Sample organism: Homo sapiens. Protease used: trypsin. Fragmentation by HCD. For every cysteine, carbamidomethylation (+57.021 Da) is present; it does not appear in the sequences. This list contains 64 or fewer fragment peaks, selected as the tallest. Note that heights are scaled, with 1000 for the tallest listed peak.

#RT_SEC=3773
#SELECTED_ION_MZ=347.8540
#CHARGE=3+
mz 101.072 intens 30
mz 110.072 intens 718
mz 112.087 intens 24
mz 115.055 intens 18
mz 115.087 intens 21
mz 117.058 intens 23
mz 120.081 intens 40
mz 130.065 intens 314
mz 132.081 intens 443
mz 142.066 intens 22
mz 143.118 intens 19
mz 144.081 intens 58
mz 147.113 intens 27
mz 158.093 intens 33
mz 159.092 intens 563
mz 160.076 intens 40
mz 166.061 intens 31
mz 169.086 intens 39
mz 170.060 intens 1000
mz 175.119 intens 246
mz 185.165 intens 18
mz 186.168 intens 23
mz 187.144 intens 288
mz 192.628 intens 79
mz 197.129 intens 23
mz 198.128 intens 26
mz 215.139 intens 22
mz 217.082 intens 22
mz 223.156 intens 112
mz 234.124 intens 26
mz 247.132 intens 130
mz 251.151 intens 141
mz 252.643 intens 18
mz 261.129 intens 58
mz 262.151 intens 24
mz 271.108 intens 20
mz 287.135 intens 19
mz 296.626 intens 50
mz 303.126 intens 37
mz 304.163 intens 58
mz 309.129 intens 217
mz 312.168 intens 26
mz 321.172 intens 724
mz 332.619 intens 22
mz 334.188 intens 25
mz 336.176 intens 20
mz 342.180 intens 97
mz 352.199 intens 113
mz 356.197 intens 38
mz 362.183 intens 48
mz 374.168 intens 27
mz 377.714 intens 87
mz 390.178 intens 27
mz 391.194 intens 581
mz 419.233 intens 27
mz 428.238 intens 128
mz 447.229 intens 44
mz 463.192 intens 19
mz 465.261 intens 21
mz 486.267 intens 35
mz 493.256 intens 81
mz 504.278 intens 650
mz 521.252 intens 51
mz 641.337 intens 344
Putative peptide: WTLHLSER, very high
Molecular formula: C47H72N14O13
Monoisotopic mass: 1040.5403 Da
Precursor mass error: -0.2 ppm
Bonds covered: 7 of 7
Taxon: Homo sapiens
Neutral mass: 1040.540 Da
Order not fixed by the main ion series: none
What each peak is:
175.119  y1
304.163  y2
391.194  y3
504.278  y4
252.643  y4^2+
641.337  y5
321.172  y5^2+
377.714  y6^2+
428.238  y7^2+
158.093  y1-NH3
287.135  y2-NH3
374.168  y3-NH3
486.267  y4-H2O
312.168  y5-H2O^2+
419.233  y7-H2O^2+
342.180  precursor-NH3^3+
187.144  int. TL-CO
197.129  int. TL-H2O
215.139  int. TL
217.082  int. SE
223.156  int. LH-CO
251.151  int. LH
334.188  int. TLH-H2O
352.199  int. TLH
110.072  immonium H
112.087  immonium R-NH3
159.092  immonium W